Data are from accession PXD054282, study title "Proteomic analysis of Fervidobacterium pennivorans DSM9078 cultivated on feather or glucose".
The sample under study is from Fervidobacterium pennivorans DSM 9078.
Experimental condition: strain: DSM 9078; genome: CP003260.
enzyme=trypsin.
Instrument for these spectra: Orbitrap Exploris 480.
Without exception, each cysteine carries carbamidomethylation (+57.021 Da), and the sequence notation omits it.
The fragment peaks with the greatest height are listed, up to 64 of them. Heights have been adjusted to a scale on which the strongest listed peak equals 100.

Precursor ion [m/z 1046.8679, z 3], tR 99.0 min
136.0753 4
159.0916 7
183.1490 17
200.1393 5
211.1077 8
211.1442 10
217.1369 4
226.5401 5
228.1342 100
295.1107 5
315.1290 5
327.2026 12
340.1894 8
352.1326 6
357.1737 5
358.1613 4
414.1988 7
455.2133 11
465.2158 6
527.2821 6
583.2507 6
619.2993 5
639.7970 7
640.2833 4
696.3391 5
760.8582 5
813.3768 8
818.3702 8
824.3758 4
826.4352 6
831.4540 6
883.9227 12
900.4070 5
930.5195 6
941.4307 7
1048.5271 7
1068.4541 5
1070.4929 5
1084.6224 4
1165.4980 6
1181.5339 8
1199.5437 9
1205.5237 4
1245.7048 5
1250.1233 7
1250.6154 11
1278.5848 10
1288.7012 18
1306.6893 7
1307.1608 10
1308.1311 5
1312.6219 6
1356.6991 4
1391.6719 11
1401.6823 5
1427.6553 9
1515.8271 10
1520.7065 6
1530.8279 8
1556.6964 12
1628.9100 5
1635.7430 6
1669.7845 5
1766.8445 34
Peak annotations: {"b4": 357.1737, "b6": 527.2821, "y5": 619.2993, "y7": 831.4540, "y8": 930.5195, "y11": 1245.7048, "y24²⁺": 1250.1233, "y24²⁺ iso1": 1250.6154, "y14": 1530.8279}
What it could be:
1. IGADAVIAEGMESGGHIGEVTTLVLVNAVCR [0.90]
Molecular formula: C133H224N38O45S2 | Monoisotopic mass: 3137.5849 Da | Cleavages seen: 8 of 30 | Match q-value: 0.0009 | Observed mass: 3137.582 Da | Order not fixed by the main ion series: I1-D4, A5-V6, A8-I17, G18-V20, T21-L23, L25-V26, N27-R31